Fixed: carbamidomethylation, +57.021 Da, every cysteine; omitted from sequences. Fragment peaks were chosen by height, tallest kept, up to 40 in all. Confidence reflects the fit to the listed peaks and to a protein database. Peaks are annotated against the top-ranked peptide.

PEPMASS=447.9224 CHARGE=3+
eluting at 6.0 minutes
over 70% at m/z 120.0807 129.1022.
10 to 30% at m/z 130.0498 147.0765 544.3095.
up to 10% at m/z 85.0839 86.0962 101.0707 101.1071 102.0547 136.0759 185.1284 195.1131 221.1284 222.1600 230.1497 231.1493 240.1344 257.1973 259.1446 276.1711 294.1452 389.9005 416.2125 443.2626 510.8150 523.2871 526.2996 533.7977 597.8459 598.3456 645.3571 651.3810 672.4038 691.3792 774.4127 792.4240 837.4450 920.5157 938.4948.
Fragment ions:
y_1+ +Q 147.0765
y_2+ +F 294.1452
y_4+ +KT 523.2871
y_5+ +K 651.3810
y_7+ +GE 837.4450
y_8+ +T 938.4948
y_9++ +K 533.7977
y_10++ +K 597.8459
b_2+ +FK 276.1711
b_6+ 691.3792
b_10++ 598.3456
y_1-NH3+ 130.0498
b_2-NH3+ 259.1446
int KT 230.1497
int KK 257.1973
int KTGE 416.2125
int GEKK 443.2626
immonium Q 101.0707
immonium K 101.1071
immonium E 102.0547
immonium F 120.0807
Best candidate: FKKTGEKKTFQ
Estimated probability: 0.99
Intensity explained: 56%
Bonds covered: 8 of 10
From protein: Putative tripeptidyl-peptidase II (11436744, G7KU92)
Protein positions: 753-763
Observed mass: 1340.745 Da

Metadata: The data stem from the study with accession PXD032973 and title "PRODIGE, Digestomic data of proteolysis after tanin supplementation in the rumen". Organism of origin: Medicago x varia. No protease was added before measurement.